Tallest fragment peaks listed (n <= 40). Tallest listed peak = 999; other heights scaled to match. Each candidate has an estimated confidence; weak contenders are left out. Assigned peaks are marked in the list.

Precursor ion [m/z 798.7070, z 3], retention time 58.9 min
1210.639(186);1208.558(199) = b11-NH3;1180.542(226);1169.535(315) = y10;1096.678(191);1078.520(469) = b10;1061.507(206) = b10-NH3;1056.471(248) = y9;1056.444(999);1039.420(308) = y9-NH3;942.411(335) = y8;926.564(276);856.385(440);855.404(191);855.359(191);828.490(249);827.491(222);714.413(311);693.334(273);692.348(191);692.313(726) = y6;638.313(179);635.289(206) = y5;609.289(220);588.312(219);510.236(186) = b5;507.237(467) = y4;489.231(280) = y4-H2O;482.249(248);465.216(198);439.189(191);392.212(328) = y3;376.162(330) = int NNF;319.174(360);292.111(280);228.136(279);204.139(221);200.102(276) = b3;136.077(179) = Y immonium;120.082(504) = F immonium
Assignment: GAAFYQVINNFINSYGQDTSK[+57.0215]
Confidence: 0.25
Alternative assignments: GAAFYQVINNFINSYGQD[+57.0215]TSK (prob. 0.05); another sequence or form (prob. 0.70)
The doubt is over which residue is modified.
Measured neutral mass: 2393.099 Da

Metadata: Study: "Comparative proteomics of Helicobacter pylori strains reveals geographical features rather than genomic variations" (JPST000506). Experimental condition: organism: Helicobacter pylori. Proteolytic enzyme: trypsin.